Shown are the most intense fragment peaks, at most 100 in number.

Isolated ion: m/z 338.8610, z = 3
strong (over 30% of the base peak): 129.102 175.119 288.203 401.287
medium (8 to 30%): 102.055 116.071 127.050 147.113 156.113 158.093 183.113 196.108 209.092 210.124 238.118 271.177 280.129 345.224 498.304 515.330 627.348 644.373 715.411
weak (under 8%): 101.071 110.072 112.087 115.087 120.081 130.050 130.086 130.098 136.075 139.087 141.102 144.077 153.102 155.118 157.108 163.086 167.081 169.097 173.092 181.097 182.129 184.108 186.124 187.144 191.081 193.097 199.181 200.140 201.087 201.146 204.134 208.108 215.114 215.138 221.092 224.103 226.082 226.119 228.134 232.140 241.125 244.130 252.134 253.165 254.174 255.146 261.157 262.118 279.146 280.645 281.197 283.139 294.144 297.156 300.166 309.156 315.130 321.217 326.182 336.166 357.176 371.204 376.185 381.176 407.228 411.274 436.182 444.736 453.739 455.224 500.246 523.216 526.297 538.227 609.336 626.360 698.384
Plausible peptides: {"EALWGGLLR": "low, 60%", "DVRNEILR": "very low, 5%", "something else": "very low, 35%"}
Different peptides fit this precursor.
Observed mass: 1013.561 Da
Peak assignments under the best match: 102.055 is a1, 112.087 is imm(R-NH3), 157.108 is y1-H2O, 158.093 is y1-NH3, 173.092 is a2, 175.119 is y1, 201.087 is b2, 201.146 is y3²⁺, 228.134 is internal-GGL, 271.177 is y2-NH3, 288.203 is y2, 401.287 is y3, 498.304 is y5-NH3, 500.246 is b4, 515.330 is y5

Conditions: The sample originates from Homo sapiens. Sample conditions: treatment: Flag-p85α plasmid transfection; extract: anti-Flag immunoprecipitation, SDS-PAGE in-gel digest. Proteolytic enzyme: trypsin. Note that the data were acquired on Q Exactive with HCD fragmentation.